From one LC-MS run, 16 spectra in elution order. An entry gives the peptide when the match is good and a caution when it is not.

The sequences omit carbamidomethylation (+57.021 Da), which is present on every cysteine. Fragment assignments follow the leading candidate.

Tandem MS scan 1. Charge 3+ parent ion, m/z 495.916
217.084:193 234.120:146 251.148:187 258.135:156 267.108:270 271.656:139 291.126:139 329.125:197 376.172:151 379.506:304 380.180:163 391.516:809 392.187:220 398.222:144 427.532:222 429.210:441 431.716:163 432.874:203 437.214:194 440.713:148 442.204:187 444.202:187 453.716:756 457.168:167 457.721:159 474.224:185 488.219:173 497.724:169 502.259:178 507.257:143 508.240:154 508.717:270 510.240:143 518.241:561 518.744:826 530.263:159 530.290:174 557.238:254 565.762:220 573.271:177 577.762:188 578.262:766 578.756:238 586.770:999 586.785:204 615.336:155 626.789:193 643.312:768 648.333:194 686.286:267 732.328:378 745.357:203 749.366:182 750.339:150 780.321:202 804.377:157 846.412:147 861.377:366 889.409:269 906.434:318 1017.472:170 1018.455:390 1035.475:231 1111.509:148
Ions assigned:
y10^2: 586.770
y10^3: 391.516
y11^2: 643.312
b11^2: 578.262
y8^2: 453.716
y9^2: 518.241
y11^3: 429.210
y9-17: 1018.455
y8: 906.434
y8-17: 889.409
y9: 1035.475
y6-17: 745.357
int(LHEG): 437.214
y10-18^2: 577.762
y9-18: 1017.472
Possible identities:
1. SLLHEGSESTNRR, probability 0.90
Chemical formula: C59H100N22O23
Matched intensity: 41%
Taxon: Mus musculus

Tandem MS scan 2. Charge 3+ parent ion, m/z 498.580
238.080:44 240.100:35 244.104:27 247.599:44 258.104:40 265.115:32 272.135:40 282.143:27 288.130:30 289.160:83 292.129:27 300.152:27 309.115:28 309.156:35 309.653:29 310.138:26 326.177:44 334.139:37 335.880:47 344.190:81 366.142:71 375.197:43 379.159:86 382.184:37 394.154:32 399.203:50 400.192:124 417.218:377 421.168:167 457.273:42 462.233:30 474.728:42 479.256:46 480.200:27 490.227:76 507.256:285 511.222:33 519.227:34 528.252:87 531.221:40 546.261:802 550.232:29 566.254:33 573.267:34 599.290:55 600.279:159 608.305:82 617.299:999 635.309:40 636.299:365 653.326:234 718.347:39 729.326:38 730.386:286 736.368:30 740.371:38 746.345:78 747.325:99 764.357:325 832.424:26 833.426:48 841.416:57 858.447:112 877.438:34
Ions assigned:
y5: 617.299
y4: 546.261
y3: 417.218
b7: 764.357
y6: 730.386
y5-17: 600.279
y3-17: 400.192
b7-17: 747.325
y4-18: 528.252
y2: 289.160
b7-18: 746.345
y5-18: 599.290
b9^2: 474.728
y2-17: 272.135
y5^2: 309.156
b8: 877.438
y5-18^2: 300.152
Possible identities:
1. GSKMSCLLAEQNR, probability 0.90
Chemical formula: C59H104N20O21S2
Matched intensity: 56%
Taxon: Mus musculus

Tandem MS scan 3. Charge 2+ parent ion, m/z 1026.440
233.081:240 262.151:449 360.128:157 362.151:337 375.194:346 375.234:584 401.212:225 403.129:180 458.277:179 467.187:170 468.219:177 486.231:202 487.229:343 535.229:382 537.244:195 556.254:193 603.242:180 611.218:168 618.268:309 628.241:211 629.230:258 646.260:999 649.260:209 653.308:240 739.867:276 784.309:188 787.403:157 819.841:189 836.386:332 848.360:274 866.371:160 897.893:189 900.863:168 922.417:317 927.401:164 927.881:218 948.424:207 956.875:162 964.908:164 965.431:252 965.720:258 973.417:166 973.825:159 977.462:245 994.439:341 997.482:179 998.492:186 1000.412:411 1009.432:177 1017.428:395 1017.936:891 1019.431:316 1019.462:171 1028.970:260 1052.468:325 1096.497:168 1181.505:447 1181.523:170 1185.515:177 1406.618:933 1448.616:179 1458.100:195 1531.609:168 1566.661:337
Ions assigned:
b6: 646.260
y13: 1406.618
precursor-17^2: 1017.936
y3: 375.234
y2: 262.151
y10: 1181.505
b10: 1000.412
precursor-18^2: 1017.428
precursor-64^2: 994.439
y14: 1566.661
y7: 836.386
y9: 1052.468
y11-17^2: 618.268
b6-17: 629.230
y8: 965.431
b6-18: 628.241
b5: 486.231
b5-18: 468.219
Possible identities:
1. AQGTQCPGAESEDQAM(ox)LSR, probability 0.90
Chemical formula: C79H130N26O34S2
Matched intensity: 45%
Taxon: Mus musculus

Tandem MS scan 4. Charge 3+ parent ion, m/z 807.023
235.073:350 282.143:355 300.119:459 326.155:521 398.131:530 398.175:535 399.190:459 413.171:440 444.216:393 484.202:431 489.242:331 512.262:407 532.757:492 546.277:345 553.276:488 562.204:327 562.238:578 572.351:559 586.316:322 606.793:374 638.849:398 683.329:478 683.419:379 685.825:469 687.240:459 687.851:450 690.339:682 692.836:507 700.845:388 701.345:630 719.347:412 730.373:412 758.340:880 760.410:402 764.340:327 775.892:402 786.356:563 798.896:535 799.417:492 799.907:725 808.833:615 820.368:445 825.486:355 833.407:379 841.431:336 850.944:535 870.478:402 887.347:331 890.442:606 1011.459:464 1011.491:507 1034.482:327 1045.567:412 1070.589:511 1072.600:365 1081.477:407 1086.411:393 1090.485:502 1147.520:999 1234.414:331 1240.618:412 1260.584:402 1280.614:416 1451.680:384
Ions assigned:
b3: 398.131
y11: 1070.589
y20^2: 1011.459
y6: 683.419
y8: 825.486
b2: 235.073
b11-18: 1234.414
Possible identities:
1. M(ox)SYYCSGNSDAPGSTAAPRPVSK, probability 0.60
2. none of these, probability 0.40

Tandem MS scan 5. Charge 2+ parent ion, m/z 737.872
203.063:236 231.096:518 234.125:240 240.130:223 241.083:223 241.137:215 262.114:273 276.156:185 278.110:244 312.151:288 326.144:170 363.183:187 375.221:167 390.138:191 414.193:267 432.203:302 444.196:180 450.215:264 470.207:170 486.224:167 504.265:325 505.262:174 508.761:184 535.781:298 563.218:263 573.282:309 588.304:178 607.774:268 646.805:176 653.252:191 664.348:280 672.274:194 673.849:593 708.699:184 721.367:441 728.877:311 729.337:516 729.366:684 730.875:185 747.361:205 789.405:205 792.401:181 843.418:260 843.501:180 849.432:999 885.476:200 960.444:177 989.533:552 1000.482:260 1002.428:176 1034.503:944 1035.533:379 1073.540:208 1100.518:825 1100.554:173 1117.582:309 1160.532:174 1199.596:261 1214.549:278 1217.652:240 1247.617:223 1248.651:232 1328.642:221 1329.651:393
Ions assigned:
b9: 1100.518
precursor-17^2: 729.366
y8: 989.533
a2: 231.096
y4: 504.265
precursor-18^2: 728.877
y9: 1117.582
y11-18^2: 664.348
b10: 1199.596
b2-18: 241.083
b11: 1328.642
y6: 789.405
y7-17: 885.476
y2: 276.156
y9-17: 1100.554
y3: 375.221
b4: 486.224
Possible identities:
1. EEVQSLREEVEK, probability 0.99
Chemical formula: C61H103N17O25
Matched intensity: 30%
Taxon: Mus musculus

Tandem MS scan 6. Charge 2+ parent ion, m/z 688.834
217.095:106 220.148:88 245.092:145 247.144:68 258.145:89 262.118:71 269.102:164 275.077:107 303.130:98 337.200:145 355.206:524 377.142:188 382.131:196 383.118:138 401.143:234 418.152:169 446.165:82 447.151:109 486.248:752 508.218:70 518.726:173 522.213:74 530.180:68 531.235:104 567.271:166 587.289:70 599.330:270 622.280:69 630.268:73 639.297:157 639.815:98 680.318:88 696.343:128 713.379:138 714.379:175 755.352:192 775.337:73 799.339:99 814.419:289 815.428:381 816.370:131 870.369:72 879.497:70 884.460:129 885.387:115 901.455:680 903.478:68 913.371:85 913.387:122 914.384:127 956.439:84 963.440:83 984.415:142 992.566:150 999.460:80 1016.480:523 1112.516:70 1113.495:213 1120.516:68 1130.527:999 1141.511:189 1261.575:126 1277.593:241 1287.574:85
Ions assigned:
y10: 1130.527
y4: 486.248
y8: 901.455
y3: 355.206
y9: 1016.480
y7: 814.419
y5: 599.330
y11: 1277.593
y10-17: 1113.495
b10-18: 1141.511
int(FND): 377.142
int(NDST): 418.152
y11^2: 639.297
y3-18: 337.200
y6: 713.379
y6-17: 696.343
int(STN): 303.130
precursor-17^2: 680.318
y9-17: 999.460
int(FN): 262.118
y10-18: 1112.516
b2: 247.144
Possible identities:
1. VFNDSTNIMHAK, probability 0.99
Chemical formula: C59H93N17O19S
Matched intensity: 55%
Taxon: Mus musculus

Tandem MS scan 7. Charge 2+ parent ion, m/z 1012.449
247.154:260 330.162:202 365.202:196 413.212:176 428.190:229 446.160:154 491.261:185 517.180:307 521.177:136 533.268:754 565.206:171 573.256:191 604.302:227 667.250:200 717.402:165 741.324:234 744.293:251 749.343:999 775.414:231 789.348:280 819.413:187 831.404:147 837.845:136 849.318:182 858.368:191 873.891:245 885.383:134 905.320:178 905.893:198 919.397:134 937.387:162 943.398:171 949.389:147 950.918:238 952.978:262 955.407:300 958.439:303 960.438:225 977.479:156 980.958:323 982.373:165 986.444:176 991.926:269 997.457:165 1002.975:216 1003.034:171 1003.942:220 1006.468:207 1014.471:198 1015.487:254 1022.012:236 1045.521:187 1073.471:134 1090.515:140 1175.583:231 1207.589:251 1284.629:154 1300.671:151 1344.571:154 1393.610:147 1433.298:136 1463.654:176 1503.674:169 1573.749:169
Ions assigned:
y7: 749.343
y5: 533.268
y11: 1175.583
precursor-17^2: 1003.942
b3: 330.162
b5: 573.256
b7: 849.318
b12-18: 1344.571
Possible identities:
1. SELQDM(ox)EAQQVSEAESAR, probability 0.90
Chemical formula: C79H130N24O36S
Matched intensity: 21%
Taxon: Mus musculus

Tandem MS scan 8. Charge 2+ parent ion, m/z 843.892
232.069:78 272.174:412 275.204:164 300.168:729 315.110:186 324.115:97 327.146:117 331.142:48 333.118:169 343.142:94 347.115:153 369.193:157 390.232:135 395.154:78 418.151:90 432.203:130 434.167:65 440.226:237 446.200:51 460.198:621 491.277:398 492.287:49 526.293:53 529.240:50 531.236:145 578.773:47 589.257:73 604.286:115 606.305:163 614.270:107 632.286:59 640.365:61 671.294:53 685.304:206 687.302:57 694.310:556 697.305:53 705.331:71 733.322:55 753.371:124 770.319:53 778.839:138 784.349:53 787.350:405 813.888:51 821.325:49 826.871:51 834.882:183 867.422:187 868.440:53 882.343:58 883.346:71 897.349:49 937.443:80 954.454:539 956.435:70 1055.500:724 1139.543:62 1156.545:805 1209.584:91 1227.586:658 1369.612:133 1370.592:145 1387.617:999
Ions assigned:
y12: 1387.617
y10: 1156.545
b2: 300.168
y9: 1055.500
y11: 1227.586
b3: 460.198
y12^2: 694.310
y8: 954.454
a2: 272.174
y13^2: 787.350
y4: 491.277
y12-18^2: 685.304
y7: 867.422
precursor-18^2: 834.882
y2: 275.204
y5: 606.305
int(WC): 347.115
y12-17: 1370.592
b4: 531.236
y13-17^2: 778.839
y3: 390.232
y12-18: 1369.612
a3: 432.203
y6: 753.371
a5: 604.286
b5-18: 614.270
y11-18: 1209.584
int(WCA): 418.151
y8-17: 937.443
a6: 705.331
int(CATT): 434.167
y10-17: 1139.543
b5: 632.286
b6: 733.322
y10^2: 578.773
Possible identities:
1. LWCATTSNFDTDKK, probability 0.99
Chemical formula: C73H111N19O25S
Matched intensity: 81%
Taxon: Mus musculus

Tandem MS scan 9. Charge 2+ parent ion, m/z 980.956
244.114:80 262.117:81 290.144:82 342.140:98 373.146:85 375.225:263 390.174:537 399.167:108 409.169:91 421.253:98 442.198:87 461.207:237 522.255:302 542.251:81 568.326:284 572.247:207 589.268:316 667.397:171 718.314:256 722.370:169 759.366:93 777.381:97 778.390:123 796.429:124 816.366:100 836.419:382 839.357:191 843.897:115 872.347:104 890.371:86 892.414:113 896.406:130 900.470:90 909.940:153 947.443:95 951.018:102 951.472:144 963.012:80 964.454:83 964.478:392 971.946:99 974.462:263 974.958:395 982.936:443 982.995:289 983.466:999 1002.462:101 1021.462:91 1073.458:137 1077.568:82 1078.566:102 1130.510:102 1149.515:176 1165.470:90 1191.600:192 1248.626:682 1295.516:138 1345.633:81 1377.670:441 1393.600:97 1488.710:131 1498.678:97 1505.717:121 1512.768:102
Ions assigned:
b5: 568.326
y14^2: 839.357
b6: 667.397
b7: 796.429
precursor-18^2: 971.946
b4: 421.253
y10: 1165.470
Possible identities:
1. AVLHFVEGGECEEETVR, probability 0.90
Chemical formula: C83H129N23O30S
Matched intensity: 9%
Taxon: Mus musculus

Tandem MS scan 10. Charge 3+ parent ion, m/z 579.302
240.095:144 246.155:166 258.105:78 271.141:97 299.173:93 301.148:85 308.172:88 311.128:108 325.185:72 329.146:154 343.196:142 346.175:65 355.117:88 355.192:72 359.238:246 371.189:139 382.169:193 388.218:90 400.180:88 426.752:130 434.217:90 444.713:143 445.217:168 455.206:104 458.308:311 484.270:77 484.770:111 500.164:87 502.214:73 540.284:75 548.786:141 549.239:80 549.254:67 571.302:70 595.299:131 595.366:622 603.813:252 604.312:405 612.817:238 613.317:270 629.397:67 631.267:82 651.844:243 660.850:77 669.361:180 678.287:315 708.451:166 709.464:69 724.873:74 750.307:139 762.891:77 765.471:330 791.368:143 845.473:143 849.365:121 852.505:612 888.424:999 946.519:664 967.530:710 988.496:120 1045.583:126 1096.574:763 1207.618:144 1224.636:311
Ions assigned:
y10^2: 604.312
y11-18^2: 651.844
y2: 246.155
y10: 1207.618
y10-18^2: 595.299
y11^2: 660.850
b10^2: 571.302
y6-17^2: 346.175
Possible identities:
1. GARMLWELAIDFSAR, probability 0.50
2. SSNLNRHLRSHTGEK, probability 0.10
3. none of these, probability 0.40
Another sequence also explains some of the peaks.
Probably co-isolated: AAAGELQEDSGLHVLAR [z=3] - b4 271.141, y3 359.238, b5 400.180, y4 458.308, y5 595.366, y6 708.451, y7 765.471, y8 852.505, y9 967.530, y10 1096.574, y11 1224.636

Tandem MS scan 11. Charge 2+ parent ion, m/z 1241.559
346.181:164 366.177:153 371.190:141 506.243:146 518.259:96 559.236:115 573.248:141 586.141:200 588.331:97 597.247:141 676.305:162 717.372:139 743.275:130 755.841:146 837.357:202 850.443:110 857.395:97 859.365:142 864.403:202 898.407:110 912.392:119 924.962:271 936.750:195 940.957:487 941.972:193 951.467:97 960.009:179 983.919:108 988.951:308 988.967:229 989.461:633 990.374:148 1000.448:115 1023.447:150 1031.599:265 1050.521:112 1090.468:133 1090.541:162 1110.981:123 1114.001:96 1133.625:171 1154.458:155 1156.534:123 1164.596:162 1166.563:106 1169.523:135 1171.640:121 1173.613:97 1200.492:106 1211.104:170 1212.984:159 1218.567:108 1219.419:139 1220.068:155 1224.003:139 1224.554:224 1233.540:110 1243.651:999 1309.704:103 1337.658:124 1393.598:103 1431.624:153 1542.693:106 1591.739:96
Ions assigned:
b3: 366.177
b7: 859.365
b5: 597.247
y6: 717.372
y11: 1218.567
b11: 1393.598
y5: 588.331
Possible identities:
1. HIDCAYVYQNESEVGEAIQEK, probability 0.90
Chemical formula: C106H160N28O39S
Matched intensity: 8%
Taxon: Mus musculus

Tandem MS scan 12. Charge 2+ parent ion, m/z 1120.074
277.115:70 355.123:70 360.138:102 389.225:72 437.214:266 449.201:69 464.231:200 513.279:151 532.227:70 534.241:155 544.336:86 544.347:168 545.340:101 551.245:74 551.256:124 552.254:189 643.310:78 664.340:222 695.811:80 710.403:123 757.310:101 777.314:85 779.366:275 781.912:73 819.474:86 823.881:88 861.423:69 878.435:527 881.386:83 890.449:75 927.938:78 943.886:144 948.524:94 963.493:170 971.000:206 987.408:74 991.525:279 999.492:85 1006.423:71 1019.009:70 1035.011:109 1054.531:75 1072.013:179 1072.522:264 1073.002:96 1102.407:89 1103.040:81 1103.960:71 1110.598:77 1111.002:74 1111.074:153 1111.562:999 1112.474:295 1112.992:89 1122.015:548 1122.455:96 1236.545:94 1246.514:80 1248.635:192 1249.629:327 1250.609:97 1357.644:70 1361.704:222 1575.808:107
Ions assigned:
precursor-17^2: 1111.562
b8: 878.435
y9: 991.525
b7: 779.366
y12: 1361.704
b11: 1248.635
b5: 552.254
b5-18: 534.241
precursor-18^2: 1111.074
y7: 819.474
y19-17^2: 1054.531
b8-17: 861.423
Possible identities:
1. NKDGHINVQELGDVM(ox)KQLGK, probability 0.90
Chemical formula: C94H159N29O32S
Matched intensity: 33%
Taxon: Mus musculus

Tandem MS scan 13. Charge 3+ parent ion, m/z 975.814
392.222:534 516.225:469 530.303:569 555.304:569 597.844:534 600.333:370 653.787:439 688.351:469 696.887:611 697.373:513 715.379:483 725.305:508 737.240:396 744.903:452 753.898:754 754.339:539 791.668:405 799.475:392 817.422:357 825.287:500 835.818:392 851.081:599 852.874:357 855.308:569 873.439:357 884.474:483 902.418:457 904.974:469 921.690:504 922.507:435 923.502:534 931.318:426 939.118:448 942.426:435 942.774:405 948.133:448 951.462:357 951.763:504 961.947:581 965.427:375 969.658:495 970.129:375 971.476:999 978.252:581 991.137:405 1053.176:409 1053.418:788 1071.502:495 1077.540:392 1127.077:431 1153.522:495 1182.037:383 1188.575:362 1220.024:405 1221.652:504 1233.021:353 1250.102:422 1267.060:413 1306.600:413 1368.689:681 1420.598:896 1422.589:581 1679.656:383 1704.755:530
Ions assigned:
y12: 1420.598
y15: 1704.755
b10: 1221.652
b12-17^2: 688.351
b13-17^2: 744.903
b8: 922.507
precursor-17^3: 970.129
y15^2: 852.874
b17-18^2: 951.462
Possible identities:
1. QRPIQGLEWIGNIDPSDSETHYNQK, probability 0.60
2. none of these, probability 0.40

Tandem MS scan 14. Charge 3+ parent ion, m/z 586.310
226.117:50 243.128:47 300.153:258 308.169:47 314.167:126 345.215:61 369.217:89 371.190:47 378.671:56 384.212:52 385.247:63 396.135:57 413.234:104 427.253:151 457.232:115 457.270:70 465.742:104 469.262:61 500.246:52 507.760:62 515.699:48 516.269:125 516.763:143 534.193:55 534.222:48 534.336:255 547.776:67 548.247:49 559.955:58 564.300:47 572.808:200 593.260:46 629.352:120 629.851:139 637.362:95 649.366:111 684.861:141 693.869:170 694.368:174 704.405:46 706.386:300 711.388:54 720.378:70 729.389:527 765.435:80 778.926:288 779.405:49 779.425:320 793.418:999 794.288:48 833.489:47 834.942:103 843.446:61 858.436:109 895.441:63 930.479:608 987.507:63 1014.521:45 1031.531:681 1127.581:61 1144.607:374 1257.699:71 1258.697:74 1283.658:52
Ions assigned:
y7: 793.418
y9: 1031.531
y8: 930.479
y13^2: 729.389
y10: 1144.607
y14^2 13C: 779.425
y6: 706.386
y14^2: 778.926
b3: 300.153
y4: 534.336
y10^2: 572.808
y12^2 13C: 694.368
y12^2: 693.869
int(AELL): 427.253
y12-18^2: 684.861
y11^2 13C: 629.851
y9^2: 516.269
y11^2: 629.352
y8-17^2: 457.232
y5: 649.366
y8^2: 465.742
y15-17^2: 834.942
y11 13C: 1258.697
y11: 1257.699
y13-18^2: 720.378
y9-17^2: 507.760
y10-17: 1127.581
y15^2: 843.446
b4: 371.190
y10-17^2: 564.300
Possible identities:
1. AEVAELLTHSGDFLVR, probability 0.99
Chemical formula: C78H125N21O25
Matched intensity: 75%
Taxon: Mus musculus

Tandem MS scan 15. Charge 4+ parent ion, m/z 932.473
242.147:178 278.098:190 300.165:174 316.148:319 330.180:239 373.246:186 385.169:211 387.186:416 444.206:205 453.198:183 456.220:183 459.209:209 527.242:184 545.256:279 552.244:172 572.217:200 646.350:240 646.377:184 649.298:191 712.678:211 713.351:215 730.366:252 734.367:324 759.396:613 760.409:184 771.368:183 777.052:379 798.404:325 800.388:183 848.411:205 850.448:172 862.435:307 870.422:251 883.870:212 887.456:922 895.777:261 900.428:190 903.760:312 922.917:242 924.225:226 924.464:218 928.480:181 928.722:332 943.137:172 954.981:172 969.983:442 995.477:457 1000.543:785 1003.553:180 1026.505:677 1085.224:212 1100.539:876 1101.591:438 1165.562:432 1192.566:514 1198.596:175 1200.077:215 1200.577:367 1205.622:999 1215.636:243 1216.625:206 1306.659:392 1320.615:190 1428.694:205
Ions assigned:
y7: 887.456
y8: 1000.543
b19^2: 1026.505
y6: 759.396
y9: 1101.591
y3-17: 387.186
b22^2 13C: 1200.577
b15^2: 798.404
b16^2: 862.435
b7: 730.366
y10: 1215.636
b22^2: 1200.077
b4: 459.209
b22^3: 800.388
y10-17: 1198.596
Possible identities:
1. ELDTIASKPAGEHVFQVDNFEALNTIQNQLQEK, probability 0.90
Chemical formula: C163H256N44O56
Matched intensity: 32%

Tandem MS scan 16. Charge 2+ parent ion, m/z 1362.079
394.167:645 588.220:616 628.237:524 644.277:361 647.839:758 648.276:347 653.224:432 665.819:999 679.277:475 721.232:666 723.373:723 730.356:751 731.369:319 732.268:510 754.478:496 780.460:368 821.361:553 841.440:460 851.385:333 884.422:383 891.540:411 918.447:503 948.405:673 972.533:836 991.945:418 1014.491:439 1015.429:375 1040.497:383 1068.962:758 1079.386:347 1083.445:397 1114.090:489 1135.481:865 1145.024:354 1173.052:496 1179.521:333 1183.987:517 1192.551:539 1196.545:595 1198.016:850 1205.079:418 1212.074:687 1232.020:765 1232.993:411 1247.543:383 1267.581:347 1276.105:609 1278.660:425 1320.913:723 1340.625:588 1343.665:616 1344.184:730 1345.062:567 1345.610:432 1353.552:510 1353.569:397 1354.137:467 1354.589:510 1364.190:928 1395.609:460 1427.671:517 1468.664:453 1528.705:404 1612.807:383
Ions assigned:
y22-18^2: 1232.020
y6: 723.373
b5: 588.220
y12: 1340.625
y13: 1427.671
b7: 732.268
precursor-17^2: 1353.569
Possible identities:
1. NQGQCGSCWAFSASGCLEGQMFLK, probability 0.60
2. none of these, probability 0.40

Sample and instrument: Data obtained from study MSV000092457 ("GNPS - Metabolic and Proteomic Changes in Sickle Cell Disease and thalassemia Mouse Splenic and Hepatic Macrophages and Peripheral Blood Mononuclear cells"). The sample was sourced from Mus musculus. Experimental condition: material: spleen macrophages; health: beta-thalassemia; genotype: Hbbth3/+ (heterozygous beta1/beta2 globin deletion). Peptides were generated by digestion with trypsin. Measurements were performed with timsTOF Pro 2 as the instrument.